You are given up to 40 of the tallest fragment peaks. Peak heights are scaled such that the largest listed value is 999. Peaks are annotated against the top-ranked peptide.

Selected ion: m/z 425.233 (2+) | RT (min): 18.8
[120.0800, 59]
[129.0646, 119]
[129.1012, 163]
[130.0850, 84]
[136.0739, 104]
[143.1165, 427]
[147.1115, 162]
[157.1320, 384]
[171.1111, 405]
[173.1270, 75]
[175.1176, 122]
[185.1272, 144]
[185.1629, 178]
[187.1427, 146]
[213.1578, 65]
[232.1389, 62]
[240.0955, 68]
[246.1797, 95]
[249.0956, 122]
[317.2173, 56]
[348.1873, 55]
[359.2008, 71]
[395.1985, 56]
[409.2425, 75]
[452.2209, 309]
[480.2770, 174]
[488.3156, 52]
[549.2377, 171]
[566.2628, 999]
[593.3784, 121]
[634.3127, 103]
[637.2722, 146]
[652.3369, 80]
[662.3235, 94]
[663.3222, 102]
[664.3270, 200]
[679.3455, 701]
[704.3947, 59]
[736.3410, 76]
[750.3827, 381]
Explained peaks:
- Y immonium, 136.0739
- a2, 143.1165
- int AI-CO, 157.1320
- b2, 171.1111
- y1, 175.1176
- int AI, 185.1272
- y2, 232.1389
- y3, 395.1985
- y4, 452.2209
- y5-NH3, 549.2377
- y5, 566.2628
- y6-NH3, 662.3235
- y6, 679.3455
- y7, 750.3827
Match: VAINGYGR (prob. 0.85) / VALNGYGR (prob. 0.15)
Molecular formula: C37H60N12O11
Cleavages seen: 7 of 7
Precursor neutral mass: 848.451 Da
Order not shown by the fragments: none

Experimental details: The proteins underwent trypsin digestion. MS/MS on Orbitrap Exploris 480, fragmentation by HCD.